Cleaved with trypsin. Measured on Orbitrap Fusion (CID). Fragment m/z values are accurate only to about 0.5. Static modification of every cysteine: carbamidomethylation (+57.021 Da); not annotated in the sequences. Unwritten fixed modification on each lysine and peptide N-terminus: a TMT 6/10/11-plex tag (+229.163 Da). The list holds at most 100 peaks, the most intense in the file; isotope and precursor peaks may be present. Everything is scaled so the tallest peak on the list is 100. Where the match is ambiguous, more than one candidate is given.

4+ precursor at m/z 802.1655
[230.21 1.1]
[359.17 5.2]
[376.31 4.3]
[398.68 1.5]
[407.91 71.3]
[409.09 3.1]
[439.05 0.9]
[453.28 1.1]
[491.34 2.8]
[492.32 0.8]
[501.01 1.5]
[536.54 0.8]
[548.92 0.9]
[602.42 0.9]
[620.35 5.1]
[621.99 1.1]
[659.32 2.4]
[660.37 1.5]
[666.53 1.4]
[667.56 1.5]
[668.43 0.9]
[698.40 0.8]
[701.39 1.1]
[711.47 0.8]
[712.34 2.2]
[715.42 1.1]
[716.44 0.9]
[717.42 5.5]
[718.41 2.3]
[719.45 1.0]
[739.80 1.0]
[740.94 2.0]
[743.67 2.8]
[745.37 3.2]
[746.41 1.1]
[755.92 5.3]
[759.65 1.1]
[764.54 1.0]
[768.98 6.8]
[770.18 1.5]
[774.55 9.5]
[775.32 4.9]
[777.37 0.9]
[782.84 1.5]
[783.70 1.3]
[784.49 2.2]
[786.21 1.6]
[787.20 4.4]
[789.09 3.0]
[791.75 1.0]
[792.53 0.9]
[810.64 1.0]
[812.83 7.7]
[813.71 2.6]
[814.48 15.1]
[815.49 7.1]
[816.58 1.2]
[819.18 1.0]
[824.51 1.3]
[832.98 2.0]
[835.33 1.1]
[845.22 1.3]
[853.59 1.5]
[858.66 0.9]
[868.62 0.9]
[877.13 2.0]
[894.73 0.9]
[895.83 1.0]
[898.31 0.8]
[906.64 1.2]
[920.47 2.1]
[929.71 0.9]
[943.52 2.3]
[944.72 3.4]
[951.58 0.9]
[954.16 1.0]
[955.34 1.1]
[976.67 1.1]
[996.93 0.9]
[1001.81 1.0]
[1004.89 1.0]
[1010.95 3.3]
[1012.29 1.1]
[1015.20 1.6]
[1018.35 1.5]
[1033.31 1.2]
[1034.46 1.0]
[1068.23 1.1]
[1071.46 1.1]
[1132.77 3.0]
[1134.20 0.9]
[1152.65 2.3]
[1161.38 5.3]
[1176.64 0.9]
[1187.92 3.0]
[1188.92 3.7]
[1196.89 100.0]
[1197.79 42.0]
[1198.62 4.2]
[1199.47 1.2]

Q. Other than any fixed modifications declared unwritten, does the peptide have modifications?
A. No modification to report.

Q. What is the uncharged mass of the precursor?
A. Subtract 1.00728 from the m/z and multiply the result by 4: 3204.633 Da.

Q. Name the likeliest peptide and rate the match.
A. GFTPIPGTIEMLHPWNNEGAPPEDK
Est. probability: 0.98

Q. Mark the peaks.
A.
  1196.89 b20++
  407.91 y5++
  814.48 y5
  774.55 b19+++
  815.49 y5 13C
  717.42 y4
  620.35 y3
  376.31 y1
  745.37 b5
  1132.77 b18++
  491.34 y2
  718.41 y4 13C
  746.41 b5 13C
  492.32 y2 13C

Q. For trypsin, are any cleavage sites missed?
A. The peptide contains none.

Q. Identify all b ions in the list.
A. b5, b18, b19 and b20.

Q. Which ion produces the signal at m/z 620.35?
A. m/z 620.35 is y3: the last 3 residues (EDK), charge 1+.